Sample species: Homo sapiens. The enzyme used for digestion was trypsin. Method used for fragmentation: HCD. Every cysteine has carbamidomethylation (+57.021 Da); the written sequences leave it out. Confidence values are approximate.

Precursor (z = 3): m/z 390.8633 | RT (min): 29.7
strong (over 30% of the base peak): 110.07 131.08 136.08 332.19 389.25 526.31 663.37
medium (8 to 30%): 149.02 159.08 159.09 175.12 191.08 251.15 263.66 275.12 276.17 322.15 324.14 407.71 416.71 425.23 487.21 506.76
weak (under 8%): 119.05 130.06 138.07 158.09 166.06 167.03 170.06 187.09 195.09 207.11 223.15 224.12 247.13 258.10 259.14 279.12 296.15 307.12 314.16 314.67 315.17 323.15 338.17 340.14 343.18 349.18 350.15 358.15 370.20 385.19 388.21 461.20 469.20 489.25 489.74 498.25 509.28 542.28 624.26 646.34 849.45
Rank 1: SAYWHHITR (almost certain, 99%)
Elemental formula: C54H75N17O13
Monoisotopic mass: 1169.5730 Da
Precursor error: -4.2 ppm
Matched intensity: 85%
Backbone bonds with an ion: 8 of 8
From protein: Docking protein 6 (DOK6, Q6PKX4)
Measured neutral mass: 1169.568 Da
Fragment matches:
* 526.31 = y4
* 131.08 = a2
* 332.19 = y5++
* 663.37 = y5
* 136.08 = imm. Y
* 389.25 = y3
* 110.07 = imm. H
* 263.66 = y4++
* 324.14 = internal WH
* 159.08 = b2
* 506.76 = y7++
* 175.12 = y1
* 159.09 = imm. W
* 322.15 = internal YW-CO
* 425.23 = y6++
* 276.17 = y2
* 416.71 = y6-NH3++
* 275.12 = internal HH
* 487.21 = internal YWH
* 251.15 = internal HI
* 350.15 = internal YW
* 223.15 = internal HI-CO
* 849.45 = y6
* 509.28 = y4-NH3
* 542.28 = y8++
* 338.17 = y7+++
* 646.34 = y5-NH3
* 259.14 = y2-NH3
* 296.15 = internal WH-CO
* 461.20 = internal WHH
* 247.13 = internal HH-CO
* 498.25 = y7-NH3++
* 388.21 = internal HHI
* 624.26 = internal YWHH
* 158.09 = y1-NH3